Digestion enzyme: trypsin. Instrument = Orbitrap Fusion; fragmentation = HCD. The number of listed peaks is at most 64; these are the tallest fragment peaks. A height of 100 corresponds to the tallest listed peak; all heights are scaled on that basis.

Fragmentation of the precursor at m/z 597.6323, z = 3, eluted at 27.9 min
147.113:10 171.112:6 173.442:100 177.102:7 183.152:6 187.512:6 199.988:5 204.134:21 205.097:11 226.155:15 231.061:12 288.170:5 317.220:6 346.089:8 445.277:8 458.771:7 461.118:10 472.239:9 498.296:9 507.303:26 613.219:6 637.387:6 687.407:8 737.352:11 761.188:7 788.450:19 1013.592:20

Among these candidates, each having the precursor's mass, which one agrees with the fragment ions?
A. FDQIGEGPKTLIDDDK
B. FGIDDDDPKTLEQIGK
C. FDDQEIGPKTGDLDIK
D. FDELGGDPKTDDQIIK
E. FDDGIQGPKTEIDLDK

B, which is FGIDDDDPKTLEQIGK.

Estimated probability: 99%
Annotation:
| m/z | ion |
|---|---|
| 507.303 | y9(2+) |
| 204.134 | y2 |
| 1013.592 | y9 |
| 788.450 | y7 |
| 226.155 | internal-PK |
| 231.061 | internal-DD |
| 205.097 | b2 |
| 737.352 | y13(2+) |
| 461.118 | internal-DDDD |
| 147.113 | y1 |
| 472.239 | internal-TLEQ |
| 498.296 | y9-18(2+) |
| 687.407 | y6 |
| 346.089 | internal-DDD |
| 445.277 | y4 |
| 177.102 | a2 |
| 171.112 | internal-GI |
| 317.220 | y3 |